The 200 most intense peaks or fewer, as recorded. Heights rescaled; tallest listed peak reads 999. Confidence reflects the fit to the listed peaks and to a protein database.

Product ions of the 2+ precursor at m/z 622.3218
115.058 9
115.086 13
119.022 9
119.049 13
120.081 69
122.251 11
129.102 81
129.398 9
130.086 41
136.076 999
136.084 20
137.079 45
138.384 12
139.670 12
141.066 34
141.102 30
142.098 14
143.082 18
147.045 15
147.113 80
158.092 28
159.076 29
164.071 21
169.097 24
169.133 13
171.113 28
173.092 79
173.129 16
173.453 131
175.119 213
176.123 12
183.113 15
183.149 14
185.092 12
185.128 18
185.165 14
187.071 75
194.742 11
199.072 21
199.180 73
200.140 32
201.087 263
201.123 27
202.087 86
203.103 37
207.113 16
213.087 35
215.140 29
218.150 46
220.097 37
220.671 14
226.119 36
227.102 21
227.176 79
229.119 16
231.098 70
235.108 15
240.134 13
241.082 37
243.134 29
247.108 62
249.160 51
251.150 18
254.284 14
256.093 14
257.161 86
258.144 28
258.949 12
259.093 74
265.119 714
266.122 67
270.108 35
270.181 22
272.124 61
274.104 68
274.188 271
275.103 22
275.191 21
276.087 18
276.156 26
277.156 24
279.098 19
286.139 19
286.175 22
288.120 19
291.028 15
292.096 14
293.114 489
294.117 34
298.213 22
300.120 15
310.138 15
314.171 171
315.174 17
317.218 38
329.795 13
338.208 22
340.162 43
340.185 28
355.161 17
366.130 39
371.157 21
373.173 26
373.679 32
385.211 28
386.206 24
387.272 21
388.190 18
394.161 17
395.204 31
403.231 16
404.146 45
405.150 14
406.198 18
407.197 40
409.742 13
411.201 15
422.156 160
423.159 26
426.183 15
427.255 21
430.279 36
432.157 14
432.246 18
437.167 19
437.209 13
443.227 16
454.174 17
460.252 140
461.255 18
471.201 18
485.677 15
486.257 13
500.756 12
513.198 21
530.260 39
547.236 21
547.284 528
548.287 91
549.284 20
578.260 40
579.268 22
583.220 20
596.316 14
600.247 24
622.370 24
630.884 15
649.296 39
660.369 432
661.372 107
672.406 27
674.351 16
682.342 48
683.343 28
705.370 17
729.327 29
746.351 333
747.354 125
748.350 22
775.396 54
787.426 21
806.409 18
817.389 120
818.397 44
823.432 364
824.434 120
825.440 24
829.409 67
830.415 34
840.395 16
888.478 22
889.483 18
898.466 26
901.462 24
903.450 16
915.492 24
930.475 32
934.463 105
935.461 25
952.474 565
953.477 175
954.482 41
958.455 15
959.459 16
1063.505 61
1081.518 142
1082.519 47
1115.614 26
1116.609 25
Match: AELLAPAGNMEK (firm, 99%)
Formula: C53H90N14O18S; Theoretical neutral mass: 1242.6278 Da; Intensity explained: 15%; Observed mass: 1242.629 Da; Order taken from the database: A1-E2, G8-N9
Fragment annotation: y1 (147.113), y2 (276.156), y3 (407.197), y5 (578.260), y6 (649.296), y7 (746.351), y7 2+ (373.679), y8 (817.389), y9 (930.475), b2 (201.087), b3 (314.171), b4 (427.255), y1-H2O (129.102), y1-NH3 (130.086), y2-H2O (258.144), y7-NH3 (729.327), a2 (173.092), a3 (286.175), b3 iso1 (315.174), y5 iso1 (579.268), y7 iso1 (747.354), y8 iso1 (818.397)
Probable co-eluting peptide: YEEYLSGEVR, charge 2, m/z 622.79; its peaks: y1 (175.119), y2 (274.188), b2 (293.114), y3 (403.231), b3 (422.156), y4 (460.252), y5 (547.284), y6 (660.369), y7 (823.432), y8 (952.474), y9 (1081.518)

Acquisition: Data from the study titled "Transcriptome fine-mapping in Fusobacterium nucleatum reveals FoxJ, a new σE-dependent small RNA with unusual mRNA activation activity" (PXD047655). Species sampled: Fusobacterium nucleatum subsp. nucleatum ATCC 23726. Conditions of this sample: strain: ATCC 23726; material: cells; genome: NZ_CP028109.1. Enzyme used for proteolysis: trypsin. Fragmentation by HCD; spectra measured on Orbitrap Fusion.